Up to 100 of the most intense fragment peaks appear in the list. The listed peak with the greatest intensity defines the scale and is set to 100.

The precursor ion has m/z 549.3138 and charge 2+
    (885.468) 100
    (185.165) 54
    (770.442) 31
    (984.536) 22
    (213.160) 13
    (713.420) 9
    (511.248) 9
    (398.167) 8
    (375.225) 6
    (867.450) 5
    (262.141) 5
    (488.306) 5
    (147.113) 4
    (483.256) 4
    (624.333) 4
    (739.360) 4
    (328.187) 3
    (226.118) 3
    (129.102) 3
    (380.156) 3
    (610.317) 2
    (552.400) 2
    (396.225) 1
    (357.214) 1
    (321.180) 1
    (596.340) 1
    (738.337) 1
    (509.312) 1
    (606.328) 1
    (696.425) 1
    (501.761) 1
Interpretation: IVN[Deamidated]GPQILDK
Match confidence: 0.99
Formula: C49H84N12O16 | Monoisotopic mass: 1096.6128 Da | Precursor mass error: +0.2 ppm | Explained intensity: 90% | Cleavages seen: 8 of 9 | Measured neutral mass: 1096.613 Da
Peak annotations:
m/z 147.113: y1
m/z 262.141: y2
m/z 375.225: y3
m/z 488.306: y4
m/z 713.420: y6
m/z 357.214: y6 2+
m/z 770.442: y7
m/z 885.468: y8
m/z 984.536: y9
m/z 213.160: b2
m/z 328.187: b3
m/z 610.317: b6
m/z 129.102: y1-H2O
m/z 867.450: y8-H2O
m/z 185.165: a2
m/z 226.118: int PQ
m/z 396.225: int GPQI
m/z 398.167: int N[Deamidated]GPQ

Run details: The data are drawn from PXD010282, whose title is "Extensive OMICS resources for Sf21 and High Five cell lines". Species listed for the study: Spodoptera frugiperda and Trichoplusia ni. Sample details: strain: High Five; material: cells; extract: tryptic peptides, high pH reversed-phase prefractionated; method: MaxQuant Andromeda peak list, HCD FTMS. The proteins underwent trypsin digestion. Fragments with a clear isotope pattern were recalculated as singly charged ions.